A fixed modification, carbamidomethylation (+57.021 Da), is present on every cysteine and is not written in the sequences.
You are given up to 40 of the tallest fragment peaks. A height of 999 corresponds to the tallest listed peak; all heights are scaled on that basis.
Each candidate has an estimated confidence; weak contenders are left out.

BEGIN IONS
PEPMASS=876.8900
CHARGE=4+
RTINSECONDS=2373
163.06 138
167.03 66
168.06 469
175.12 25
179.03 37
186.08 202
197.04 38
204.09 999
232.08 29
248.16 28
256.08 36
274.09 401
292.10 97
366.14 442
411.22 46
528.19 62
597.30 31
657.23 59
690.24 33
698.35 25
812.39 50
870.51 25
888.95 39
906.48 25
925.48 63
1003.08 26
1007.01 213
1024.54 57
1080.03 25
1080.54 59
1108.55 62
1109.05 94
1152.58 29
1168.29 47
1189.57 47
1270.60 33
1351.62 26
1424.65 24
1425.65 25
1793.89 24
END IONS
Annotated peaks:
  248.16 y2
  411.22 y3
  597.30 y4
  698.35 y5
  812.39 y6
  925.48 y7
  1024.54 y8
  168.06 ox HexNAc-2H2O
  186.08 ox HexNAc-H2O
  204.09 ox HexNAc
  274.09 ox NeuAc-H2O
  292.10 ox NeuAc
  366.14 ox HexHexNAc
  528.19 ox Hex2HexNAc
  657.23 ox HexHexNAcNeuAc
  1007.01 Y1(2+)
  1080.03 Y1+Fuc(2+)
  1108.55 Y2(2+)
  1189.57 Y3(2+)
  1270.60 Y4(2+)
  1351.62 Y5(2+)
  1080.54 Y1+Fuc(2+) M+1
  1109.05 Y2(2+) M+1
Peptide matches:
1. LN[Glycan:HexNAc3Hex4Fuc1NeuAc1]DTTLQVLNTWYTK, probability 90%
Modifications: an N-glycan of composition HexNAc3Hex4Fuc1NeuAc1 on N2
Error: -0.8 ppm
Intensity explained: 84%
Observed mass: 3503.531 Da
Order not fixed by the main ion series: L1-Q7, T14-K15

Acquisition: Proteins were subjected to digestion with trypsin. MS/MS fragmentation: HCD.